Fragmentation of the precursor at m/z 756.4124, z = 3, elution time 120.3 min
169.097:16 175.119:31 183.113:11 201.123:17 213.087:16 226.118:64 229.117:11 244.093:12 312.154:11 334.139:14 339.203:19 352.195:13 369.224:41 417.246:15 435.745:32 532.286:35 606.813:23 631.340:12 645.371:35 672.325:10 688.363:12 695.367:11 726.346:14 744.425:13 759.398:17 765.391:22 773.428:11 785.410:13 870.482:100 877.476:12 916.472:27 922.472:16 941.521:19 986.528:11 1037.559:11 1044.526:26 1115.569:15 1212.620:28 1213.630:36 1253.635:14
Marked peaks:
175.119	y1 +R
369.224	y3 +PP
532.286	y4 +Y
645.371	y5 +L
773.428	y6 +Q
870.482	y7 +P
435.745	y7++
941.521	y8 +A
201.123	b2 +IS
1213.630	b11
352.195	y3-NH3
183.113	b2-H2O
312.154	b3-H2O
169.097	AP internal
226.118	PQ internal
229.117	EV internal
339.203	PQL internal
First choice: ISEVLDKLDEALAPQLYPPR
Certainty: fairly confident, 90%
Mods: none
Chemical formula: C103H167N25O32
Calculated mass: 2266.2209 Da
Mass error: -2.4 ppm
Backbone bonds with an ion: 9 of 19
Protein match: DNA topoisomerase 1 (topA, Q5LNX4)
Protein positions: 599-618
Taxon: Ruegeria pomeroyi
Measured neutral mass: 2266.215 Da
Order taken from the database: I1-S2, E3-A11

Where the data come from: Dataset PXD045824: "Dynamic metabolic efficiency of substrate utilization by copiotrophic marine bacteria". The study's record names Alteromonas macleodii and Ruegeria pomeroyi DSS-3. Protein extracts, tryptic digest; trap and C18 Reprosil-Gold nanoLC column, 190 min formic acid/acetonitrile gradient; Orbitrap Fusion, orbitrap MS1 at 240000 resolution, data-dependent ion-trap MS/MS, label-free. Recorded for this sample: strain: DSS-3; material: cells; medium: acetate. The proteins underwent trypsin digestion. Data were collected on Orbitrap Fusion.